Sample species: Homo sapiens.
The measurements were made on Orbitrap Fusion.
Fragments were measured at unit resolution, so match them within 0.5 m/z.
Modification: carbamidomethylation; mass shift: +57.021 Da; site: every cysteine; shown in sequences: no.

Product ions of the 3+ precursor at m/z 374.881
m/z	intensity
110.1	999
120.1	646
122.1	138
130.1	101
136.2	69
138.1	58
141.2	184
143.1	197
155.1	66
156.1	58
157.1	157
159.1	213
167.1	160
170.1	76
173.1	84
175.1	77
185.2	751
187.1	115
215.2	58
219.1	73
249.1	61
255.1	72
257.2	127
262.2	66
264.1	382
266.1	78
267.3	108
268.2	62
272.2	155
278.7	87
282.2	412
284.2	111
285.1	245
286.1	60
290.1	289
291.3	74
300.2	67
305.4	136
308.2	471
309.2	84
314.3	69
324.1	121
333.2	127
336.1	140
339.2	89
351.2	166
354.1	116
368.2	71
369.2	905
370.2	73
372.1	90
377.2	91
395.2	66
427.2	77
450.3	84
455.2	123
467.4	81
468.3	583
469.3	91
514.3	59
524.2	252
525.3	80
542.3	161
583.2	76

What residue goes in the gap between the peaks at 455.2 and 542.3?
The gap equals 87.1 and corresponds to serine (S), which has a residue mass of 87.0.

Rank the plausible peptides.
GIHFSIVSPR[+10.0083], secure

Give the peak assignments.
y1 185.2; y2 282.2; y3 369.2; y4 468.3; b3 308.2; b4 455.2; b5 542.3; y2-H2O 264.1; y3-H2O 351.2; y4-H2O 450.3; b3-H2O 290.1; a2 143.1; imm(H) 110.1; imm(F) 120.1; y3 iso1 370.2; y4 iso1 469.3

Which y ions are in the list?
y1, y2, y3 and y4.